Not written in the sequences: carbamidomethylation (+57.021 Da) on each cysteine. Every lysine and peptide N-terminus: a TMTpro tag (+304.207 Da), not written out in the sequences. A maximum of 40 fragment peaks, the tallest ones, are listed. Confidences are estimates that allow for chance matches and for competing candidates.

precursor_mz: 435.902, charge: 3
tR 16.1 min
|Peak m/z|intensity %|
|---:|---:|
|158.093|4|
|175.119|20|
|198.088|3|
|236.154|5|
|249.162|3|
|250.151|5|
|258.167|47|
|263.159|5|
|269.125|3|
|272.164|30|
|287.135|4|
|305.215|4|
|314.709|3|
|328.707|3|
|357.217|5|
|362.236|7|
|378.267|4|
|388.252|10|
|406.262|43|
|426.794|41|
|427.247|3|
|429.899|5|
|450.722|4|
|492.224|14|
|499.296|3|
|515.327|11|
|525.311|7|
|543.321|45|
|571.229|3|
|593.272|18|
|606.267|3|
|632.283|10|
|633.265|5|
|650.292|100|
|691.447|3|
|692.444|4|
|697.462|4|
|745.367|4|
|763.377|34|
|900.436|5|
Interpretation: THLGTGMER (almost certain)
Share of listed intensity explained: 72%; Backbone bonds with an ion: 6 of 8; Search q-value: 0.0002; Source protein: Focal adhesion kinase 1 (Ptk2, P34152); Protein positions: 20-28; Precursor neutral mass: 1304.684 Da; Order not shown by the fragments: G6-E8
Peak identities: y1-NH3 158.093 | y1 175.119 | b2-H2O 2+ 263.159 | b2 2+ 272.164 | y2-NH3 287.135 | tag ion 305.215 | b3 2+ 328.707 | b4 2+ 357.217 | a1 378.267 | b1 406.262 | b6-H2O 2+ 427.247 | parent-H2O 3+ 429.899 | y8 2+ 450.722 | y4 492.224 | a2 515.327 | b2-H2O 525.311 | b2 543.321 | y5 593.272 | y6-H2O 632.283 | y6-NH3 633.265 | y6 650.292 | y7-H2O 745.367 | y7 763.377 | y8 900.436

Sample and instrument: The sample derives from Mus musculus. For digestion, trypsin was used. Precursor fragmentation: HCD.